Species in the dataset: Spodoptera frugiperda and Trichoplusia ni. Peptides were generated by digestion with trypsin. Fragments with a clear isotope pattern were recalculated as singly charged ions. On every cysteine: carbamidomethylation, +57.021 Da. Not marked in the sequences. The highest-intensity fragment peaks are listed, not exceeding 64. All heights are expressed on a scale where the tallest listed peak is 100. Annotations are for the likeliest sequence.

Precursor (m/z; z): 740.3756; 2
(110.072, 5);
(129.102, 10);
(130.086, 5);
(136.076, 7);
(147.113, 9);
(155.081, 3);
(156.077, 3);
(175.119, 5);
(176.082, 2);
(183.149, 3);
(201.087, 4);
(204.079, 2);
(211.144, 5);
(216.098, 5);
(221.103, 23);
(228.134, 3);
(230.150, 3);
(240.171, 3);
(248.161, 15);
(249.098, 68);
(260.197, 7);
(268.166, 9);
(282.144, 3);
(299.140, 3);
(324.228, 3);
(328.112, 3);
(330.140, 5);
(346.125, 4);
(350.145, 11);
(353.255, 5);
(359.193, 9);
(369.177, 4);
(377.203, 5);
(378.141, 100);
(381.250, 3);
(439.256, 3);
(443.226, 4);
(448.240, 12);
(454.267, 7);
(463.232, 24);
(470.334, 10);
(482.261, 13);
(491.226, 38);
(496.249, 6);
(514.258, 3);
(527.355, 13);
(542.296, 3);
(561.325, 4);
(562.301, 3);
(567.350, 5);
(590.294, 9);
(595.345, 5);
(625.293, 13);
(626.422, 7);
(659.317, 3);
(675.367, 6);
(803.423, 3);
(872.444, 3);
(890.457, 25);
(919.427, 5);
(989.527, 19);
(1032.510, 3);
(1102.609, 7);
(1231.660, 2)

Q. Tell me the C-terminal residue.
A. Residue: lysine (K).

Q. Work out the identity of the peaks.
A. 147.113 -> y1 +K | 248.161 -> y2 +T | 377.203 -> y3 +E | 448.240 -> y4 +A | 561.325 -> y5 +L | 675.367 -> y6 +N | 803.423 -> y7 +Q | 890.457 -> y8 +S | 989.527 -> y9 +V | 1102.609 -> y10 +I | 1231.660 -> y11 +E | 249.098 -> b2 +[-17.0265]-QH | 378.141 -> b3 +E | 491.226 -> b4 +I | 590.294 -> b5 +V | 919.427 -> b8 +SQN | 1032.510 -> b9 +L | 129.102 -> y1-H2O | 130.086 -> y1-NH3 | 230.150 -> y2-H2O | 359.193 -> y3-H2O | 872.444 -> y8-H2O | 659.317 -> b6-H2O | 221.103 -> a2 | 350.145 -> a3 | 463.232 -> a4 | 562.301 -> a5 | 201.087 -> int. AE | 216.098 -> int. SQ | 228.134 -> int. NL | 330.140 -> int. SQN | 443.226 -> int. SQNL | 110.072 -> imm(H)

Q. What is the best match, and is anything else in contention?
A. [-17.0265]-QHEIVSQNLAETK
Estimated confidence: high

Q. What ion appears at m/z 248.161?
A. The identity of the m/z 248.161 peak is y2: the last 2 residues (TK), charge 1+.

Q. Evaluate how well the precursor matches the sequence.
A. m/z (calc) = 740.3755; error = +0.1 ppm.

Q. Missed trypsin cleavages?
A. Zero.

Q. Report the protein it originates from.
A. Transport and Golgi organization protein 1 isoform X1 (LOC118265487, A0A9R0EHA3, Spodoptera frugiperda), residues 922 to 934 (shared; other genes: 1).